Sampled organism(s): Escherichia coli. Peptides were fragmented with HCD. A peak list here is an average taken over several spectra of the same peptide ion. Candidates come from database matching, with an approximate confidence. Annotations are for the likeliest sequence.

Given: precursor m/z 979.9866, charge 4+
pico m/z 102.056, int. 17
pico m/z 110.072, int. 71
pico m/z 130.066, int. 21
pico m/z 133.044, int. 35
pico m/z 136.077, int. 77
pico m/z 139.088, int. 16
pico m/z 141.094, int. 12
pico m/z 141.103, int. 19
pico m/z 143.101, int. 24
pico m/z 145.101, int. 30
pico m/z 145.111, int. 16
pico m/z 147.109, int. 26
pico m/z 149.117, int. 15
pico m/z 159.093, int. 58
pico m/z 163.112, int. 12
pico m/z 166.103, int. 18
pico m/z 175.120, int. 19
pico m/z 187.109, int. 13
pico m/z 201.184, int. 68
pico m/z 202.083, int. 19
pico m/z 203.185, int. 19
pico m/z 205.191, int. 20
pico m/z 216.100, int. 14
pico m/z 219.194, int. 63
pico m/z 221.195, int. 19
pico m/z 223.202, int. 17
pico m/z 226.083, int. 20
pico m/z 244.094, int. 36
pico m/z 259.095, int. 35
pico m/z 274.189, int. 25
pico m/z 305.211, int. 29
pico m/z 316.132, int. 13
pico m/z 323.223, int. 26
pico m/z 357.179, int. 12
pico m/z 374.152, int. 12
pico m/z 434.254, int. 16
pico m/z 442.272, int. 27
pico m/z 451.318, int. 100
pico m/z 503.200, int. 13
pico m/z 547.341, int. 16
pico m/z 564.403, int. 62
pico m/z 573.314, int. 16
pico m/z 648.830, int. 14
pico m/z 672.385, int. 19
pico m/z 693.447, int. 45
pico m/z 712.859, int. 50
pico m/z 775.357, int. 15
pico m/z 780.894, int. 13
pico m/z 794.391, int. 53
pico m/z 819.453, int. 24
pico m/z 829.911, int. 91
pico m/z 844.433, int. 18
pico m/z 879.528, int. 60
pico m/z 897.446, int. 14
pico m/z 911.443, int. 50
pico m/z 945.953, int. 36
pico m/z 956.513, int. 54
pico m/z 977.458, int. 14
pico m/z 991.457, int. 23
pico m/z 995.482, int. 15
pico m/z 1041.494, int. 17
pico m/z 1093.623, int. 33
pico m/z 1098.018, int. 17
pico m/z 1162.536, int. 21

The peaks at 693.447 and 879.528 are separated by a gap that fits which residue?
Gap 186.081: tryptophan (W), residue mass 186.079.

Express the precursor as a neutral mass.
3915.917 Da = 4 × (m/z − 1.00728).

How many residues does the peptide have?
Peptide length = 27 residues.

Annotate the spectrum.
{"102.056": "immonium E", "110.072": "immonium H", "133.044": "immonium C(cam)", "136.077": "immonium Y", "159.093": "immonium W", "187.109": "int. SV", "202.083": "int. NS", "216.100": "int. NE-CO", "226.083": "int. NE-H2O", "244.094": "int. NE", "274.189": "y2-NH3(2+)", "305.211": "intact tag", "316.132": "int. WE", "357.179": "int. NEL", "374.152": "int. C[Carbamidomethyl]VN", "442.272": "b1", "451.318": "y1", "503.200": "int. C[Carbamidomethyl]VNE", "564.403": "y2", "573.314": "b2", "648.830": "b8(2+)", "672.385": "b3", "693.447": "y3", "712.859": "b9(2+)", "775.357": "b16(3+)", "794.391": "b10(2+)", "819.453": "b4", "829.911": "b11(2+)", "879.528": "y4", "911.443": "b12(2+)", "956.513": "b5", "991.457": "b13(2+)", "1093.623": "y6", "1098.018": "b15(2+)", "1162.536": "b16(2+)"}

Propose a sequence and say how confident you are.
[iTRAQ8plex]-HMVFHPNEQYAYC[Carbamidomethyl]VNELNSSVDVWELK[iTRAQ8plex] (prob. 99%)

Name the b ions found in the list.
b1, b2, b3, b4, b5, b8, b9, b10, b11, b12, b13, b15 and b16.

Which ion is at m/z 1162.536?
Identity of m/z 1162.536: b16(2+) - the first 16 residues (HMVFHPNEQYAYCVNE), charge 2+.

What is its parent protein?
6-phosphogluconolactonase (pgl, P52697), residues 180 to 206.

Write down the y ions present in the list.
y1, y2, y3, y4 and y6.